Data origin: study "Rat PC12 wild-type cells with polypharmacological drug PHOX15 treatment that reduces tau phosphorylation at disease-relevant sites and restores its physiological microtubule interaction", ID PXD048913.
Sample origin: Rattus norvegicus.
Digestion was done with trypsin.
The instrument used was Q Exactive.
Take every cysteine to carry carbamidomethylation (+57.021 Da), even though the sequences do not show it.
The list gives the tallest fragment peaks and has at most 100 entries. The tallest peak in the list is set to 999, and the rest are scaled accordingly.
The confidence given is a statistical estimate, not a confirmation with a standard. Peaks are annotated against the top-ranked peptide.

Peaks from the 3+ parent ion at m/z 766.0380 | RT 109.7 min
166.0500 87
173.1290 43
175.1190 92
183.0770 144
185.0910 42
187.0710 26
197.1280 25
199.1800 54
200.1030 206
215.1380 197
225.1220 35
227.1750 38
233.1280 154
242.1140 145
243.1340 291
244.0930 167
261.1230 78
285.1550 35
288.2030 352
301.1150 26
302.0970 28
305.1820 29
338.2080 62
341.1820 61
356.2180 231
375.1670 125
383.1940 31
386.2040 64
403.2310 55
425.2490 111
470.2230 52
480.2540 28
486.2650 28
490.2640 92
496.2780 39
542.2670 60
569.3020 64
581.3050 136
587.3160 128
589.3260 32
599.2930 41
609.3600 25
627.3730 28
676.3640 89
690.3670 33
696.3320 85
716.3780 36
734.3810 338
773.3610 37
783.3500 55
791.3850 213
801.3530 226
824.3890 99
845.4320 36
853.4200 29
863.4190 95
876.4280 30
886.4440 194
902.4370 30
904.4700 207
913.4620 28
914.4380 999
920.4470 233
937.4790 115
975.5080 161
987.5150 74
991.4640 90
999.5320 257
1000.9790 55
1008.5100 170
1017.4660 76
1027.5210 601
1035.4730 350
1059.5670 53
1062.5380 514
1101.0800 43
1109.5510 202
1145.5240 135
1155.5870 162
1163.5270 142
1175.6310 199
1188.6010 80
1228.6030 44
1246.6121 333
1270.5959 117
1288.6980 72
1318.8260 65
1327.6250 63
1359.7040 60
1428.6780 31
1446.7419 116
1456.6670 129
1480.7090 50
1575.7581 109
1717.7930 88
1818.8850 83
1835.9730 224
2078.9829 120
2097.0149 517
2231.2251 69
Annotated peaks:
175.1190	y1
480.2540	y4
581.3050	y5
696.3320	y6
824.3890	y7
937.4790	y8
1008.5100	y9
1109.5510	y10
1246.6121	y11
1359.7040	y12
1446.7419	y13
1575.7581	y14
2097.0149	y18
200.1030	b2
920.4470	y8-NH3
1228.6030	y11-H2O
853.4200	y15-NH3^2
1818.8850	y16-H2O
991.4640	y17-H2O^2
2078.9829	y18-H2O
183.0770	b2-NH3
1270.5959	b11-H2O
375.1670	int PYN
Plausible peptides:
  AQPYNFESLHTALQDTFASR (confident)
Theoretical neutral mass: 2295.0920 Da
Precursor error: +0.1 ppm
Matched intensity: 26%
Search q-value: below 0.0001
Taxon: Rattus norvegicus
Precursor neutral mass: 2295.092 Da
Apparently also in the isolation window: ELLLSAIDSVNAASK, 2+, precursor 765.92. Ions: b2 243.1340, y3 305.1820, b3 356.2180, y5 490.2640, b6 627.3730, y7 676.3640, y8 791.3850, y9 904.4700, y10 975.5080, y11 1062.5380, y12 1175.6310